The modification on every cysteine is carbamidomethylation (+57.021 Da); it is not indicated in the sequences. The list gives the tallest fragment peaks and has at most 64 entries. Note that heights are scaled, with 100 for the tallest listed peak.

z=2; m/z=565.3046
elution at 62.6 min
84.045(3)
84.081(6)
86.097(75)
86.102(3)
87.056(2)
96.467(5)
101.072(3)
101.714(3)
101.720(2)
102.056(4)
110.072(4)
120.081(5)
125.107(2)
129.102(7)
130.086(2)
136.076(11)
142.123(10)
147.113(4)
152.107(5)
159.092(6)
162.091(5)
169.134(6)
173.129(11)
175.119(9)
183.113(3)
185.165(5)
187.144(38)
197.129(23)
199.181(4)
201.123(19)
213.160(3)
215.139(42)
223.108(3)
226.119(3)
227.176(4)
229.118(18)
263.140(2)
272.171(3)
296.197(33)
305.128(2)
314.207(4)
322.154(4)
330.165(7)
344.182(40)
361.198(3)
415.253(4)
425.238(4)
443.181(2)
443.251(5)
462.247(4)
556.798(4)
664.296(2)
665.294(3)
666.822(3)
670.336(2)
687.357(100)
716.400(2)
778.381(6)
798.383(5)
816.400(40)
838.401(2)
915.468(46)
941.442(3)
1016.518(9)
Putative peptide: LTVEPQTWR (99%)
Chemical formula: C51H80N14O15; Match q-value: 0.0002; Precursor neutral mass: 1128.595 Da; Order taken from the database: P5-Q6
Labelled peaks:
84.045(3) (imm(E-H2O))
84.081(6) (?)
86.097(75) (imm(L/I))
86.102(3) (?)
87.056(2) (?)
96.467(5) (?)
101.072(3) (imm(Q))
101.714(3) (?)
101.720(2) (?)
102.056(4) (imm(E))
110.072(4) (?)
120.081(5) (?)
125.107(2) (?)
129.102(7) (?)
130.086(2) (?)
136.076(11) (?)
142.123(10) (?)
147.113(4) (?)
152.107(5) (?)
159.092(6) (imm(W))
162.091(5) (?)
169.134(6) (?)
173.129(11) (internal TV-CO)
175.119(9) (y1)
183.113(3) (internal TV-H2O)
185.165(5) (?)
187.144(38) (a2)
197.129(23) (b2-H2O)
199.181(4) (?)
201.123(19) (internal TV)
213.160(3) (?)
215.139(42) (b2)
223.108(3) (?)
226.119(3) (internal PQ)
227.176(4) (?)
229.118(18) (internal VE)
263.140(2) (?)
272.171(3) (?)
296.197(33) (b3-H2O)
305.128(2) (?)
314.207(4) (b3)
322.154(4) (?)
330.165(7) (internal TVE)
344.182(40) (y5²⁺)
361.198(3) (y2)
415.253(4) (a4)
425.238(4) (b4-H2O)
443.181(2) (?)
443.251(5) (b4)
462.247(4) (y3)
556.798(4) (?)
664.296(2) (?)
665.294(3) (?)
666.822(3) (?)
670.336(2) (y5-NH3)
687.357(100) (y5)
716.400(2) (?)
778.381(6) (?)
798.383(5) (y6-H2O)
816.400(40) (y6)
838.401(2) (?)
915.468(46) (y7)
941.442(3) (?)
1016.518(9) (y8)

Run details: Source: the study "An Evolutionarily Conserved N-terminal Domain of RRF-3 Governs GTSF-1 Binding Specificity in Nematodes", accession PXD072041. Species listed for the study: Caenorhabditis briggsae and Pristionchus pacificus. Recorded for this sample: material: whole animals (gravid adults); genotype: wild type; treatment: IgG control (rabbit IgG); time: adult; extract: immunoprecipitation. Proteolysis: trypsin. Data were collected with HCD fragmentation on Q Exactive Plus.